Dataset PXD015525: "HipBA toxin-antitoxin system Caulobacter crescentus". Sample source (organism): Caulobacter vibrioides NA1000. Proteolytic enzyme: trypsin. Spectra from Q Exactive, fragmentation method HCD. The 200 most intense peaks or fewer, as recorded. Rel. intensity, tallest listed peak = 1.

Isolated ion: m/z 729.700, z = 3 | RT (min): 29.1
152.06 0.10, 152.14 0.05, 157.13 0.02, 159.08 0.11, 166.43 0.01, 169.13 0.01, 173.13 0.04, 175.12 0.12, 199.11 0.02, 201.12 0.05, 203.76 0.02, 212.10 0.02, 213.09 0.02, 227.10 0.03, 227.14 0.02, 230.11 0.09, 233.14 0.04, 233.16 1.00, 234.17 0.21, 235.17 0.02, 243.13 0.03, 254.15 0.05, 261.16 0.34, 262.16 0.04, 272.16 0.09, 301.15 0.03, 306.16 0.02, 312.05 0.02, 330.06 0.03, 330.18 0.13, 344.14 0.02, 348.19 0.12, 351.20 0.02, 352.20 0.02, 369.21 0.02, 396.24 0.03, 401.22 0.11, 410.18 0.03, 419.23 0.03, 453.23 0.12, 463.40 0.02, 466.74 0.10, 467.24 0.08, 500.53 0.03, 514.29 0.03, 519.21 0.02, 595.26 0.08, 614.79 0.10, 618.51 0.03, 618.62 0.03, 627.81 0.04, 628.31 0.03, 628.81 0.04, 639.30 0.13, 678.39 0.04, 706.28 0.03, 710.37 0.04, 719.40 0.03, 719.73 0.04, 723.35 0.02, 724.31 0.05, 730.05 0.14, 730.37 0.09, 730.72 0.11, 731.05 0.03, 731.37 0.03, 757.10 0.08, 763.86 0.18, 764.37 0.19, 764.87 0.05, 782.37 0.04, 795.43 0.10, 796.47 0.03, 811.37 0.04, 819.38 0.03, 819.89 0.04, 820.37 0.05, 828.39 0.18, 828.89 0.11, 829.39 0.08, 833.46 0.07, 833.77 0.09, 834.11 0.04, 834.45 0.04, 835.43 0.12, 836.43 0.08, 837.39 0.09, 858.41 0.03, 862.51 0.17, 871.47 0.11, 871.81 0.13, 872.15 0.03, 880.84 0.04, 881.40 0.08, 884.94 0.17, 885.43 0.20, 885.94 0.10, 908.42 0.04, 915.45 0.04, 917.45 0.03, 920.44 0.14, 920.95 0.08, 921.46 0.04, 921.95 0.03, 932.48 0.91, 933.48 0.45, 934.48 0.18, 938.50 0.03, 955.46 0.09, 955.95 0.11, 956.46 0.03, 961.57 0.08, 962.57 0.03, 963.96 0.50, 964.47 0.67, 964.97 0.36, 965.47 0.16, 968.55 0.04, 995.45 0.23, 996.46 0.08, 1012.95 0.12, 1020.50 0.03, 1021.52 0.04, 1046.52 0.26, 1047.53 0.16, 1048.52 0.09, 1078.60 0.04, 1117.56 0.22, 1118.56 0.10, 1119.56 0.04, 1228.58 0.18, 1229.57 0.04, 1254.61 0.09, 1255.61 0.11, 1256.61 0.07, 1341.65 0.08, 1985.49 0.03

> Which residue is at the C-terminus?
Arginine [R].

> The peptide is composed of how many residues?
It has 19 residues.

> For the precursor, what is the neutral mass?
Evaluating 3 × (m/z − 1.00728) gives 2186.078 Da.

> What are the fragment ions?
175.12 y1, 306.16 y2, 453.23 y3, 639.30 y4, 835.43 y6, 932.48 y7, 466.74 y7++, 1046.52 y8, 1117.56 y9, 1254.61 y10, 627.81 y10++, 1341.65 y11, 763.86 y13++, 828.39 y14++, 884.94 y15++, 920.44 y16++, 963.96 y17++, 1020.50 y18++, 261.16 b2, 348.19 b3, 419.23 b4, 1255.61 b12, 819.38 y14-H2O++, 955.46 y17-NH3++, 330.18 b3-H2O, 401.22 b4-H2O, 514.29 b5-H2O, 915.45 b9-H2O, 233.16 a2, 159.08 internal SA, 173.13 internal LS-CO, 201.12 internal LS, 212.10 internal NP, 243.13 internal LE, 254.15 internal LSA-H2O, 272.16 internal LSA, 410.18 internal GQSH, 234.17 a2 13C, 235.17 a2 13C2, 262.16 b2 13C, 467.24 y7++ 13C, 628.31 y10++ 13C, 628.81 y10++ 13C2, 819.89 y14-H2O++ 13C, 828.89 y14++ 13C, 829.39 y14++ 13C2, 836.43 y6 13C, 933.48 y7 13C, 934.48 y7 13C2, 964.47 y17++ 13C, 964.97 y17++ 13C2, 965.47 y17++ 13C3, 1047.53 y8 13C, 1048.52 y8 13C2, 1118.56 y9 13C, 1119.56 y9 13C2, 1256.61 b12 13C

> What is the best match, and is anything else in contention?
1. FLSALEGQSHANPPVWFMR	high
Probable second peptide in the scan: KGPAPLNLAVPEYEFLSDTK (3+), giving 678.39 b7, 710.37 y6, 862.51 b9, 961.57 b10